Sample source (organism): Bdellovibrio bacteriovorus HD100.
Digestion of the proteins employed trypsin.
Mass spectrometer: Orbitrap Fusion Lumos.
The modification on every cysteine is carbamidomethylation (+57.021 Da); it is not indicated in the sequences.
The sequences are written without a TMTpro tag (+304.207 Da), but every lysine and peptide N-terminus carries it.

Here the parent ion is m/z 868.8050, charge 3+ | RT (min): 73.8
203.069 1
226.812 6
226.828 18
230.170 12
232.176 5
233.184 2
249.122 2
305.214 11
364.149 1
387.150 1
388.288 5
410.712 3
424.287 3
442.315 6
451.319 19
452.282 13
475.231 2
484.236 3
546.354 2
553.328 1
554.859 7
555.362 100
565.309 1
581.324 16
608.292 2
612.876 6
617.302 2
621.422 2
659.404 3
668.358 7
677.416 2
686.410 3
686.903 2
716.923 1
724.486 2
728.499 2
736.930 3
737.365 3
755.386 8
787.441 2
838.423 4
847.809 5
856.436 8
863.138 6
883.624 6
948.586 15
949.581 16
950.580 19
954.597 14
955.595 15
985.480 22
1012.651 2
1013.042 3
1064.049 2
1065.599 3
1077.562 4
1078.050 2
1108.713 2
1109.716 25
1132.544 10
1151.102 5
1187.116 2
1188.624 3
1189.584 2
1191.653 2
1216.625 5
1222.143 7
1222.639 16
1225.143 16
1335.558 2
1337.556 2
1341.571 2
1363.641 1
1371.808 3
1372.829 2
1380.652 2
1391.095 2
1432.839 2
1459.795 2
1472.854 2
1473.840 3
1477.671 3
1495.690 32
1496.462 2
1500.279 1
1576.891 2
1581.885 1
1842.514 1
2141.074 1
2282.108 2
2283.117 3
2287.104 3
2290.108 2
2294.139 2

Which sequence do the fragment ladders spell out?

The precursor's neutral mass is 2603.393 Da, given m/z 868.8050 and charge 3+.

y-ion ladder, read starting at the C-terminus, from H2O plus a proton (19.018):
y1 451.319: +432.301 = K(+304.21)
y2 883.624: +432.305 = K(+304.21)
y4 1109.716: +226.092 = a gap (could be E + P, in either order)
y6 1371.808: +262.092 = a gap (could be D + F, or M + M, in either order)
y7 1472.854: +101.046 = T
From the last y ion to the intact peptide (MH+): 1131.55 = unidentified residues

b ions read from the N-terminal end; the starting point is a proton (1.007):
b1 452.282: +451.275 = F with the terminal +304.21
b2 581.324: +129.042 = E
b3 668.358: +87.034 = S
b4 755.386: +87.028 = S
b5 856.436: +101.050 = T
b6 985.480: +129.044 = E
b7 1132.544: +147.064 = F
b9 1380.652: +248.108 = a gap (could be F + T, in either order)
b10 1495.690: +115.038 = D

Given the precursor mass, the b ion at 1380.652 and the y ion at 1371.808 break bonds that are 147.05 apart: F

Partial sequence: FESSTEFTFD<226.092>KK.

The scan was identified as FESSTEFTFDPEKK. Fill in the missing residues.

Gap 226.092 -> PE (226.095)
Whole peptide: calculated 2603.394 Da, measured 2603.393.

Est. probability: 0.99
Fragment annotation: 249.12 FT internal, 305.21 whole tag, 364.15 TFD internal, 424.29 a1, 442.32 y2 2+, 451.32 y1, 452.28 b1, 546.35 y4-H2O 2+, 553.33 a2, 555.36 y4 2+, 581.32 b2, 612.88 y5 2+, 659.40 PEK internal, 668.36 b3, 686.41 y6 2+, 736.93 y7 2+, 755.39 b4, 838.42 b5-H2O, 856.44 b5, 863.14 precursor-NH3 3+, 883.62 y2, 985.48 b6, 1109.72 y4, 1132.54 b7, 1371.81 y6, 1380.65 b9, 1472.85 y7, 1477.67 b10-H2O, 1495.69 b10